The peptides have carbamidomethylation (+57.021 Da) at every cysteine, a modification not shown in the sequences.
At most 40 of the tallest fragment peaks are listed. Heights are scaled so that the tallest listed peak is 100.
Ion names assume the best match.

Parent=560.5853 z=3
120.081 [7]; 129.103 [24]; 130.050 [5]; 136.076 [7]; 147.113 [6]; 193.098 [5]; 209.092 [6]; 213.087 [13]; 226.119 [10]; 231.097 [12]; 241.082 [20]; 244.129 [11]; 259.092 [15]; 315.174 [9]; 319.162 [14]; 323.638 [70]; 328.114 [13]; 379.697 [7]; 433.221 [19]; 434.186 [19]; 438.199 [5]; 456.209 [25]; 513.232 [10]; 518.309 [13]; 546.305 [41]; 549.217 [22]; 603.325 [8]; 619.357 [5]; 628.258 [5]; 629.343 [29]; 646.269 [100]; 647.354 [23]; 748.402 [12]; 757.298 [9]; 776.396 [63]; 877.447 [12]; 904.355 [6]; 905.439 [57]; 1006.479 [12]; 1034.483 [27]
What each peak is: 319.162 = y_3, 434.186 = y_4, 549.217 = y_5, 646.269 = y_6, 323.638 = y_6++, 904.355 = y_8, 433.221 = b_3, 546.305 = b_4, 647.354 = b_5, 776.396 = b_6, 905.439 = b_7, 1034.483 = b_8, 628.258 = y_6-H2O, 757.298 = y_7-H2O, 629.343 = b_5-H2O, 315.174 = b_5-H2O++, 379.697 = b_6-H2O++, 518.309 = a_4, 619.357 = a_5, 748.402 = a_6, 877.447 = a_7, 213.087 = int. PD, 231.097 = int. TE, 241.082 = int. EE-H2O, 244.129 = int. DK, 259.092 = int. EE, 328.114 = int. PDD, 456.209 = int. PDDK, 513.232 = int. PDDKG, 120.081 = imm(F)
First choice: REFLTEEEPDDKGD
Assignment confidence: 0.99
Modified residues: none; Chemical formula: C70H106N18O30; Calculated monoisotopic mass: 1678.7322 Da; Cleavages seen: 9 of 13; Source protein: Cyclin-dependent kinase 8 (CDK8, P49336); Protein positions: 356-369; Taxon: Homo sapiens; Measured neutral mass: 1678.734 Da; Stretches of unproven order: R1-F3, K12-D14

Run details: Source organism: Homo sapiens. Which fragmentation method? HCD.